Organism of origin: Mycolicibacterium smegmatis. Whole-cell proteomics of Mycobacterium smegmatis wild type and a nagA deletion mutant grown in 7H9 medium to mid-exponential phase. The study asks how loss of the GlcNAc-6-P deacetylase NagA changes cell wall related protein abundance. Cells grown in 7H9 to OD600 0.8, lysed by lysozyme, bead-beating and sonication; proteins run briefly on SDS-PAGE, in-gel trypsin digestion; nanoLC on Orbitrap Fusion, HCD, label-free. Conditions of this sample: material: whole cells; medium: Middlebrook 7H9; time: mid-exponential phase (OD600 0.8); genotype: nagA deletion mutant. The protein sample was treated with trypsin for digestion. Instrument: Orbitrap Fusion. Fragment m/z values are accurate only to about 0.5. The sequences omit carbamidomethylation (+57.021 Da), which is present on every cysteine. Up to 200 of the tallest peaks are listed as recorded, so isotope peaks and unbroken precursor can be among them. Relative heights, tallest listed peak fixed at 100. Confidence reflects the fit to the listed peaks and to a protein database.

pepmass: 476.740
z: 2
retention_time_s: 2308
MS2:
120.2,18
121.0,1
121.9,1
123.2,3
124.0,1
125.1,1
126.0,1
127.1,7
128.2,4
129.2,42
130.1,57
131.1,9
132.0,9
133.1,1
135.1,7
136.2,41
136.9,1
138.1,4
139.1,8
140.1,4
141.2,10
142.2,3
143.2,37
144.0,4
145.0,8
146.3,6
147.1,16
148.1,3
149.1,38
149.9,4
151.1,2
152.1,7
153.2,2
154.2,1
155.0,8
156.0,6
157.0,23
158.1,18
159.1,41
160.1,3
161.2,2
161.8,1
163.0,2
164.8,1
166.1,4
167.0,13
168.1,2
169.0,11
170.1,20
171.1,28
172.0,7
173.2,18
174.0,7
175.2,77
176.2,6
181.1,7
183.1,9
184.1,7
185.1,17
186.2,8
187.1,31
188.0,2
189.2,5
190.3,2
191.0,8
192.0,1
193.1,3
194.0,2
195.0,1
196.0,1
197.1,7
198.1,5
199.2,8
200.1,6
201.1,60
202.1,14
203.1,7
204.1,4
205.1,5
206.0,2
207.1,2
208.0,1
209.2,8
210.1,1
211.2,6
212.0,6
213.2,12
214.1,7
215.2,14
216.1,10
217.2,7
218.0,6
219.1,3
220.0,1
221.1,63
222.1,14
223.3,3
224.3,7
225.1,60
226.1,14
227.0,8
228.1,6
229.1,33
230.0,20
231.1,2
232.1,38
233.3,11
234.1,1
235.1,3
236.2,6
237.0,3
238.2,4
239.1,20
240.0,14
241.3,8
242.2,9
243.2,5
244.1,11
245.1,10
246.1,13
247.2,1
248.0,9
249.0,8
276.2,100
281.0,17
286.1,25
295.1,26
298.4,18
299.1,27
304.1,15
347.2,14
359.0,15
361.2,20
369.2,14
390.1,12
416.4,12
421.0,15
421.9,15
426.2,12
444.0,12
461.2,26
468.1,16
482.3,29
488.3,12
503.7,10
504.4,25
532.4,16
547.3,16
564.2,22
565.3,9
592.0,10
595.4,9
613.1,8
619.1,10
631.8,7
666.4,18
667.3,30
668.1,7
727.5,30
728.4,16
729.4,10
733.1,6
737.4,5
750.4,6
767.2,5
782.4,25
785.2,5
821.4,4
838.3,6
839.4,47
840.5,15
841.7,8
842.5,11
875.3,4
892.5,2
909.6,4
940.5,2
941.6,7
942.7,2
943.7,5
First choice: LGDYLDTR, firm
Theoretical neutral mass: 951.4662 Da
Matched intensity: 21%
Backbone bonds with an ion: 6 of 7
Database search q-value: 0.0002
Source protein: Mycothiol-dependent maleylpyruvate isomerase metal-binding domain-containing protein (MSMEI_5527, I7G8I6)
Measured neutral mass: 951.465 Da
Order not shown by the fragments: L5-D6
Ion assignments:
276.2 y2
175.2 y1
839.4 y7
136.2 imm. Y
143.2 a2
667.3 y5
171.1 b2
504.4 y4
286.1 b3
782.4 y6
840.5 y7 M+1
750.4 a7
821.4 y7-H2O